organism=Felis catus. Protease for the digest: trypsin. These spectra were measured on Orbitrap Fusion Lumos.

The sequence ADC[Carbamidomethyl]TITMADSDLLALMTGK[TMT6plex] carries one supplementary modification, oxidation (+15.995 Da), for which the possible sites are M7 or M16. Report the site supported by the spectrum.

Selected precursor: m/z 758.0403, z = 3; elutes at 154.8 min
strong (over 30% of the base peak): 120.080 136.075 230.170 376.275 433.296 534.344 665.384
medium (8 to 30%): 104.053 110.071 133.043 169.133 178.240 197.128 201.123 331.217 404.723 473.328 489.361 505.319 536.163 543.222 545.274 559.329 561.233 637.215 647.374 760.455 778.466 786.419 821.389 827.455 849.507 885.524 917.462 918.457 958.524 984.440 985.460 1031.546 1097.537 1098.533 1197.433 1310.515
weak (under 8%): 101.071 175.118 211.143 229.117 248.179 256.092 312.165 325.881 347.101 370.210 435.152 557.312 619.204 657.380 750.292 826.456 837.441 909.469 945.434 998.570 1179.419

Ion(s) y4 at 665.384, y5 at 778.466 and b11 at 1197.433: match for M7, no match for M16. Site assignment: M7 (ADC[Carbamidomethyl]TITM[Oxidation]ADSDLLALMTGK[TMT6plex]).

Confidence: near certain, 99%
Annotated peaks:
m/z 104.053: M immonium
m/z 133.043: C(cam) immonium
m/z 201.123: int. DL-CO
m/z 229.117: int. DL
m/z 230.170: intact tag
m/z 347.101: b3
m/z 376.275: y1
m/z 433.296: y2
m/z 435.152: int. TM[Oxidation]AD
m/z 534.344: y3
m/z 543.222: b5-H2O
m/z 561.233: b5
m/z 647.374: y4-H2O
m/z 665.384: y4
m/z 760.455: y5-H2O
m/z 778.466: y5
m/z 849.507: y6
m/z 1179.419: b11-H2O
m/z 1197.433: b11
m/z 1310.515: b12